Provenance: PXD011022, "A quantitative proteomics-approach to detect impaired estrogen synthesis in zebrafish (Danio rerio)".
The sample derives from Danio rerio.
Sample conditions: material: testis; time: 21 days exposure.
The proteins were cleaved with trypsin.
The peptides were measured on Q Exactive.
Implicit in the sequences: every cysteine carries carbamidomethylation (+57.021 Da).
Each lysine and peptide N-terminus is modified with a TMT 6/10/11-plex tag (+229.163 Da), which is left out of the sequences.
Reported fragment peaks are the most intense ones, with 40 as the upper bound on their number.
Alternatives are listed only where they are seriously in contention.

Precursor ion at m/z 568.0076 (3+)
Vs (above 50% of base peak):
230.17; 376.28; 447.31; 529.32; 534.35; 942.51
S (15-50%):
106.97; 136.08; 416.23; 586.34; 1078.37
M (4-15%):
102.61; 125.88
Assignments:
376.28  y1+
447.31  y2+
534.35  y3+
586.34  b3+
942.51  b7+
230.17  tag ion
Suggested sequence: VQELEGGLISAK (confidence 0.90)
Mass error: -4.0 ppm
Explained intensity: 67%
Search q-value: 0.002
From protein: Lamin-B1 isoform X1 (lmnb1, A0AC58GIK1)
Location: 171-182
Taxon: Danio rerio
Observed mass: 1701.001 Da
Residues the ladder does not order: V1-E3, L4-G7